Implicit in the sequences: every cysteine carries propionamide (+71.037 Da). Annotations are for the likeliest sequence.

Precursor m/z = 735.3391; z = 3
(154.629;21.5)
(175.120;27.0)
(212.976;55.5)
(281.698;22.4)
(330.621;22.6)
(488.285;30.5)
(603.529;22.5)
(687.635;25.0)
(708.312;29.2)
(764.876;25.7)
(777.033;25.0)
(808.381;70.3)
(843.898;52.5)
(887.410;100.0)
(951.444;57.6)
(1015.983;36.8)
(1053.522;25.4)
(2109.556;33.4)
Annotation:
y16++: 887.410
y14++: 808.381
y17++: 951.444
y15++: 843.898
y4+: 488.285
y12++: 708.312
y1+: 175.120
y13++: 764.876
Match: SSGAQSASLGRPEEEDDELAR, 90%
Mods: none
Calculated monoisotopic mass: 2202.9989 Da
Mass error: -1.6 ppm
Bond coverage: 8 of 20
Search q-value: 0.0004
Protein match: Oxygen-dependent coproporphyrinogen-III oxidase, mitochondrial (CPOX, E1BKY9)
Position in protein: 100-120
Organism: Bos taurus
Measured neutral mass: 2202.995 Da
Residues the ladder does not order: S1-A4, G10-D17, E18-A20

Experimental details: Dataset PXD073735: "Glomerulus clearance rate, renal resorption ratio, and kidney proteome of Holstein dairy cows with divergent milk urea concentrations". This one is from Bos taurus. Sample conditions: strain: German Holstein; material: kidney cortex and medulla; medium: total mixed ration, 15% crude protein. enzyme=trypsin. Instrument for these spectra: Q Exactive HF.